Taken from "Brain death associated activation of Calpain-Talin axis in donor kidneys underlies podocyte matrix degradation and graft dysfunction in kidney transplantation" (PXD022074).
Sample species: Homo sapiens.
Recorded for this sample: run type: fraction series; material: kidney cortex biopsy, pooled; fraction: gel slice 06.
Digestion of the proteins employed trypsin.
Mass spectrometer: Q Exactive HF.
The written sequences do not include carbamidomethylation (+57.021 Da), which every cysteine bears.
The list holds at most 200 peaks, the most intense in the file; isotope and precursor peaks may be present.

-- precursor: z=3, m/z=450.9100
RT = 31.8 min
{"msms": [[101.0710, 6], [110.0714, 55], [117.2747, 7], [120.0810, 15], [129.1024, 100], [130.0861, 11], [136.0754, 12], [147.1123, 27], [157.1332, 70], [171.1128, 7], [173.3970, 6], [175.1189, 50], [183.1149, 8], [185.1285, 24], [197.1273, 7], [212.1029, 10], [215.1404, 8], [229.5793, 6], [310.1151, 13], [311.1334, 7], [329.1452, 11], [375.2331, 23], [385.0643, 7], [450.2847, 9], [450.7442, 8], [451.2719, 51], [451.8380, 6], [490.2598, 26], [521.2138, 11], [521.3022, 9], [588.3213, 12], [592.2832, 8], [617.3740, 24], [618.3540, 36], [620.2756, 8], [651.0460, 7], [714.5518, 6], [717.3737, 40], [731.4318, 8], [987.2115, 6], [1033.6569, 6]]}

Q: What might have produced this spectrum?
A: DGHPNVLKDSLR
Estimated confidence: high

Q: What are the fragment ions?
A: 110.0714 [H immonium], 175.1189 [y1], 310.1151 [b3], 375.2331 [y3], 490.2598 [y4], 521.2138 [b5], 521.3022 [y9(2+)], 592.2832 [a6], 618.3540 [y5], 620.2756 [b6], 731.4318 [y6]

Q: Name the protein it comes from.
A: Huntingtin-interacting protein 1 (HIP1, O00291), residues 105 to 116.

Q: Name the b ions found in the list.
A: b3, b5 and b6.

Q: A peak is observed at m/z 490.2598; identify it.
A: m/z 490.2598 = y4; the last 4 residues (DSLR), charge 1+.

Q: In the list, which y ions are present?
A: y1, y3, y4, y5, y6 and y9.